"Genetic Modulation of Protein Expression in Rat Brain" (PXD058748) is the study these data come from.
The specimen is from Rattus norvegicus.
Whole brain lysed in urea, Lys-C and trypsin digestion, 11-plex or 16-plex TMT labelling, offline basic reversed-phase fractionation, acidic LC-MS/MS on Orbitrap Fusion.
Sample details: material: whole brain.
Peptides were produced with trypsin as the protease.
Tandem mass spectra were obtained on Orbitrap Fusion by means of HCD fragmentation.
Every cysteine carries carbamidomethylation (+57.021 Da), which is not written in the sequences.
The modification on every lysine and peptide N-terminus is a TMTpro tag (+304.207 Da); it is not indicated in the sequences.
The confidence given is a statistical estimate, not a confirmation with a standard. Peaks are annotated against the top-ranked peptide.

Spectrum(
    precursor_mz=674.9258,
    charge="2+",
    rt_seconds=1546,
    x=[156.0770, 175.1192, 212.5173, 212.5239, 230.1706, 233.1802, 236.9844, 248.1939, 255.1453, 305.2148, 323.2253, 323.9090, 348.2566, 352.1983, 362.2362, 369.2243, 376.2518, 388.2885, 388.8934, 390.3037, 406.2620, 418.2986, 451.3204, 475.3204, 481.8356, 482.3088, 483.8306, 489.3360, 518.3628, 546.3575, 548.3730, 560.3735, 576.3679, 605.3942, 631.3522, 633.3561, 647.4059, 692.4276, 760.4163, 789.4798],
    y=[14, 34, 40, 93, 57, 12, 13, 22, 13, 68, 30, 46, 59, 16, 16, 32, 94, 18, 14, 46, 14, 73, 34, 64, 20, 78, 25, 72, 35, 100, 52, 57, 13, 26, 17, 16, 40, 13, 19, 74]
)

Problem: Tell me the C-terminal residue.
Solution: Lysine, written K.

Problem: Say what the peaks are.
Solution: y1 = 451.3204, y2 = 548.3730, y3 = 605.3942, y4 = 692.4276, y5 = 789.4798, b1 = 376.2518, b2 = 489.3360, b3 = 560.3735, a1 = 348.2566, tag ion = 305.2148

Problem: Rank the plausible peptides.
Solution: ALAPSGPK, probability 0.99

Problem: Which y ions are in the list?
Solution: y1, y2, y3, y4 and y5.

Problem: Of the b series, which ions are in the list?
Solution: b1, b2 and b3.

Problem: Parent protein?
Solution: Xaa-Pro dipeptidase (Pepd, Q5I0D7), residues 485 to 492.